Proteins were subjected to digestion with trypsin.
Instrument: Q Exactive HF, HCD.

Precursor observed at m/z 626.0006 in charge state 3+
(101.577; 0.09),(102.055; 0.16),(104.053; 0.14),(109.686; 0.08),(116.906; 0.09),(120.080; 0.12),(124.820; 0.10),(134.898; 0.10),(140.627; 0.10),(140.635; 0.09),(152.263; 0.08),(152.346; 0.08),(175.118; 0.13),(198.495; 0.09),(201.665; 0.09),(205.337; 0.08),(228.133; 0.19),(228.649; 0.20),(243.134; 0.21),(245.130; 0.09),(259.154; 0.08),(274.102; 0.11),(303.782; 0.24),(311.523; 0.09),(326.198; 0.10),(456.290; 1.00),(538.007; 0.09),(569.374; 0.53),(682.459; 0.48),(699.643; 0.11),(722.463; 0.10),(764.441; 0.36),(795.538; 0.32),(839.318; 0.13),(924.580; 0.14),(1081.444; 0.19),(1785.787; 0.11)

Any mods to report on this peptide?
No, there is none to report.

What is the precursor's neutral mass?
1874.980 Da, i.e. (m/z − 1.00728) × 3.

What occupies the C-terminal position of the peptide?
That is arginine (R).

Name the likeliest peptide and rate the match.
VQYDSDMLELLLPAIR
Certainty: 0.99

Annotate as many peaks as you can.
* 175.12 = y1
* 456.29 = y4
* 228.65 = y4++
* 569.37 = y5
* 682.46 = y6
* 795.54 = y7
* 924.58 = y8
* 228.13 = b2
* 839.32 = b7
* 1081.44 = b9
* 243.13 = internal LE
* 245.13 = internal ML
* 102.06 = immonium E
* 104.05 = immonium M

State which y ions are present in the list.
y1, y4, y5, y6, y7 and y8.